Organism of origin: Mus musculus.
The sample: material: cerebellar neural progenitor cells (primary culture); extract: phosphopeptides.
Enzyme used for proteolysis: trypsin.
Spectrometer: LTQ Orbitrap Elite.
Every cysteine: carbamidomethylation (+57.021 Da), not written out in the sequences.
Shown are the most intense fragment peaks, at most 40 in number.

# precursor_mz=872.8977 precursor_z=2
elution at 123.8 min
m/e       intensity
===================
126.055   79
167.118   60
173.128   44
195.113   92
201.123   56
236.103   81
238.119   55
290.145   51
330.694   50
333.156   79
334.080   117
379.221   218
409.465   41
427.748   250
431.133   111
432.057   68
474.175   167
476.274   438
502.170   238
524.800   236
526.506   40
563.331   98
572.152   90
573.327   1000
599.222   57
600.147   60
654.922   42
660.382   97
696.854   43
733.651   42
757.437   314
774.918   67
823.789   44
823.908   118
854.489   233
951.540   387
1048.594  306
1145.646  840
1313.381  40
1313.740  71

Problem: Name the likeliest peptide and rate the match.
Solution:
  S(ph)PS(ph)PAPPPPPPPPPPR | firm

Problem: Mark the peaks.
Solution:
int PP-CO: 167.118
int PP: 195.113
b3-H3PO4: 334.080
y8²⁺: 427.748
b4-H3PO4: 431.133
b3: 432.057
y9²⁺: 476.274
b5-H3PO4: 502.170
y10²⁺: 524.800
y5: 563.331
a5: 572.152
y11²⁺: 573.327
b6-H3PO4: 599.222
b5: 600.147
y6: 660.382
y7: 757.437
prec-H3PO4²⁺: 823.908
y8: 854.489
y9: 951.540
y10: 1048.594
y11: 1145.646
y13: 1313.740

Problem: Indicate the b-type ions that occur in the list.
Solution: b3 and b5.

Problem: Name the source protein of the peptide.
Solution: Serine/arginine repetitive matrix protein 1 (Srrm1, Q52KI8), residues 572 to 587.